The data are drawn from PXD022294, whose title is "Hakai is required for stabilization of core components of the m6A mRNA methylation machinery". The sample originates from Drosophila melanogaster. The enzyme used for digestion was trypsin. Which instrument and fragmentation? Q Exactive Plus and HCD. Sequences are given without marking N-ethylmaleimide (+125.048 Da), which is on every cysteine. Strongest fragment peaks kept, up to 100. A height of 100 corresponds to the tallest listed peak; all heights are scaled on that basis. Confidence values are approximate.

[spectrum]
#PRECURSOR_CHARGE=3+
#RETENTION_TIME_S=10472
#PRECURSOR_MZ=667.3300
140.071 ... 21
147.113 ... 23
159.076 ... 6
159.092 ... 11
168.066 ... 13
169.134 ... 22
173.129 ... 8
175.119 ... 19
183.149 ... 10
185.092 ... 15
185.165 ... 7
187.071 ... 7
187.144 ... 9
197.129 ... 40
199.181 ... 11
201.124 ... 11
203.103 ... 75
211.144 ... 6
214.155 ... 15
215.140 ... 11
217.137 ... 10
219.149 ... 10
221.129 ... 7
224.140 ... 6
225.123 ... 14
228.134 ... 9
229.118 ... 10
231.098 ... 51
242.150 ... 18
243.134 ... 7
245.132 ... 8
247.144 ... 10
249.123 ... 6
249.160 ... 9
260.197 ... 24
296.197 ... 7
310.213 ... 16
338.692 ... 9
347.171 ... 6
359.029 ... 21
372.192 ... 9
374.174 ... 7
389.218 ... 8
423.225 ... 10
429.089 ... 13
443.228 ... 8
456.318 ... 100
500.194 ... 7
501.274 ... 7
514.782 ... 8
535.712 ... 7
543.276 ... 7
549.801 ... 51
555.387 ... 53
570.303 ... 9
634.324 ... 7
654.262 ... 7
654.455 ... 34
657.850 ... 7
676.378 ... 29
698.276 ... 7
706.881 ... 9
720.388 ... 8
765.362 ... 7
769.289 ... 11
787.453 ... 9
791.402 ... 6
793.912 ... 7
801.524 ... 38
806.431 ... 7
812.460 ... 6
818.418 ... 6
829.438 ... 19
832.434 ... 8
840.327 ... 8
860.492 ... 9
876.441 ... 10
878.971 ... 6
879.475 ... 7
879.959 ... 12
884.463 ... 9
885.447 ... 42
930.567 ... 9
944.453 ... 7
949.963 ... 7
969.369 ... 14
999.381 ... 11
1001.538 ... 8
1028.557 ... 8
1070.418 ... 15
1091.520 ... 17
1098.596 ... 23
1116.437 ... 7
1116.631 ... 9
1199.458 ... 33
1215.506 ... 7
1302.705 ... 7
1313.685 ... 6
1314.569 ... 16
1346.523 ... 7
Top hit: TESQDHWDAEFVVPVIK, probability 99%
Formula: C91H134N22O29
Monoisotopic mass: 1998.9687 Da
Error: -0.3 ppm
Bonds covered: 13 of 16
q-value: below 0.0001
Residues the ladder does not order: S3-D5, P14-V15
Fragment ions:
147.113 → y1
159.076 → DA-CO internal
159.092 → immonium W
169.134 → VP-CO internal
187.071 → DA internal
197.129 → VP internal
203.103 → a2
219.149 → FV-CO internal
231.098 → b2
247.144 → FV internal
260.197 → y2
296.197 → VVP internal
310.213 → PVI internal
456.318 → y4
500.194 → b8^2
535.712 → b9^2
555.387 → y5
654.455 → y6
698.276 → b6
720.388 → y12^2
801.524 → y7
876.441 → y15-H2O^2
885.447 → y15^2
930.567 → y8
949.963 → y16^2
999.381 → b8
1070.418 → b9
1116.631 → y10
1199.458 → b10
1302.705 → y11
1346.523 → b11
Another precursor seems to contribute: QLFAQVTNPPIDPFREK [z=3] - b2 242.150, b3 389.218, y5 676.378, y6 791.402, y8 1001.538, y9 1098.596, y11 1313.685